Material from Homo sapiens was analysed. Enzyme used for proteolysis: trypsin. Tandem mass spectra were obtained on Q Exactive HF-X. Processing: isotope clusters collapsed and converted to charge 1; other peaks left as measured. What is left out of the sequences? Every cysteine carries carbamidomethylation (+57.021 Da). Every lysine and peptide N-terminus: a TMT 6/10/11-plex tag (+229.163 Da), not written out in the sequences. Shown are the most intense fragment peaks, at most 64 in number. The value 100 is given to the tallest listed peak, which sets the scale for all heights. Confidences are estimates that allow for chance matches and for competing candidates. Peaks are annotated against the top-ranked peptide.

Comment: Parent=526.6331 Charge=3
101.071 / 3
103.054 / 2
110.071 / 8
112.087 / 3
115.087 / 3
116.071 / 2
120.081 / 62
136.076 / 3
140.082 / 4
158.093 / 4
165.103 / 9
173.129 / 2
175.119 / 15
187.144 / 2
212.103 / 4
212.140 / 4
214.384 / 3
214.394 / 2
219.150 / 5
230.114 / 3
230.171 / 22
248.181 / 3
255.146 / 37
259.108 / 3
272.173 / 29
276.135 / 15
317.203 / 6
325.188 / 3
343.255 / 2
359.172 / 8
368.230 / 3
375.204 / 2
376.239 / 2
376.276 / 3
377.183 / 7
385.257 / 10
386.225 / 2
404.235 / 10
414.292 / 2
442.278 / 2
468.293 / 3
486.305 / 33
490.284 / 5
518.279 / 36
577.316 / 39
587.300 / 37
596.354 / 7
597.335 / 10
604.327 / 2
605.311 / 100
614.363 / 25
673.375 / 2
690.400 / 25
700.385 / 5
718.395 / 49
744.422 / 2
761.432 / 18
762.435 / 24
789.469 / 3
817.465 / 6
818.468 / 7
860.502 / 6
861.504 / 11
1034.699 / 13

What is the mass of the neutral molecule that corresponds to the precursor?
M = (m/z − 1.00728) × 3 = 1576.877 Da.

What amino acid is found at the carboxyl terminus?
Residue: arginine (R).

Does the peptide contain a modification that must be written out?
No modification to report.

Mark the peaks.
605.311 b4 | 120.081 Imm-F | 718.395 b5 | 577.316 a4 | 255.146 y2-NH3 | 587.300 b4-H2O | 518.279 b3 | 486.305 y4 | 272.173 y2 | 614.363 y5 | 690.400 a5 | 230.171 tag ion | 761.432 y6 | 276.135 int FQ | 175.119 y1 | 597.335 y5-NH3 | 385.257 y3 | 404.235 b2 | 359.172 int FQT-H2O | 377.183 int FQT | 596.354 y5-H2O | 317.203 b1 | 860.502 y7 | 817.465 b6 | 490.284 a3 | 700.385 b5-H2O | 212.103 int QT-H2O | 158.093 y1-NH3 | 368.230 y3-NH3 | 101.071 Imm-Q | 230.114 int QT | 789.469 a6 | 112.087 Imm-R-NH3 | 468.293 y4-H2O | 376.239 a2 | 386.225 b2-H2O | 375.204 int VFQ

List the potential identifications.
SSNSLVFQTLPR
Probability: 99%

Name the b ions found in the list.
b1, b2, b3, b4, b5 and b6.

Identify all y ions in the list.
y1, y2, y3, y4, y5, y6 and y7.

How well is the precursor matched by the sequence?
m/z calculated: 526.6331. Resulting error: -0.1 ppm.